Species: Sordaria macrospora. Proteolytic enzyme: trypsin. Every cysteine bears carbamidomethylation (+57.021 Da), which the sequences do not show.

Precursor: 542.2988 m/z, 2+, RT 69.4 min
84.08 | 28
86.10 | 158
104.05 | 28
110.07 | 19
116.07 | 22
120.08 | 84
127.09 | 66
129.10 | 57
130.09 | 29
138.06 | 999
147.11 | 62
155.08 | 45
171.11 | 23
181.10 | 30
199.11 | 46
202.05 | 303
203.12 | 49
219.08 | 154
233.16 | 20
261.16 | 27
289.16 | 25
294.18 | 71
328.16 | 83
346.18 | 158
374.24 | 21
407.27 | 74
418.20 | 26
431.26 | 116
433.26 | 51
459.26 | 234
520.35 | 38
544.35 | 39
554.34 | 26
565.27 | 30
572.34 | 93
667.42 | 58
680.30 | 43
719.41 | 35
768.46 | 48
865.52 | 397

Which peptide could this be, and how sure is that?
AM(ox)PTFIIFK
How sure: almost certain

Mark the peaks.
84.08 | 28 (Imm-K-NH3)
86.10 | 158 (Imm-L/I)
104.05 | 28 (Imm-M)
110.07 | 19 (n/a)
116.07 | 22 (n/a)
120.08 | 84 (Imm-F)
127.09 | 66 (n/a)
129.10 | 57 (y1-H2O)
130.09 | 29 (y1-NH3)
138.06 | 999 (n/a)
147.11 | 62 (y1)
155.08 | 45 (b2-CH4SO)
171.11 | 23 (n/a)
181.10 | 30 (n/a)
199.11 | 46 (n/a)
202.05 | 303 (n/a)
203.12 | 49 (n/a)
219.08 | 154 (b2)
233.16 | 20 (n/a)
261.16 | 27 (n/a)
289.16 | 25 (n/a)
294.18 | 71 (y2)
328.16 | 83 (PTF-H2O internal)
346.18 | 158 (PTF internal)
374.24 | 21 (FII internal)
407.27 | 74 (y3)
418.20 | 26 (n/a)
431.26 | 116 (n/a)
433.26 | 51 (y7^2)
459.26 | 234 (PTFI internal)
520.35 | 38 (y4)
544.35 | 39 (n/a)
554.34 | 26 (n/a)
565.27 | 30 (n/a)
572.34 | 93 (PTFII internal)
667.42 | 58 (y5)
680.30 | 43 (n/a)
719.41 | 35 (PTFIIF internal)
768.46 | 48 (y6)
865.52 | 397 (y7)

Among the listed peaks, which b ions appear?
b2.

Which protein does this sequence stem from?
Thioredoxin domain-containing protein (SMACR_04684, A0A8S8ZNI7), residues 112 to 120.

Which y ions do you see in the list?
y1, y2, y3, y4, y5, y6 and y7.

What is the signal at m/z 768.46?
The ion y6 gives the peak at m/z 768.46; it corresponds to the last 6 residues (TFIIFK), charge 1+.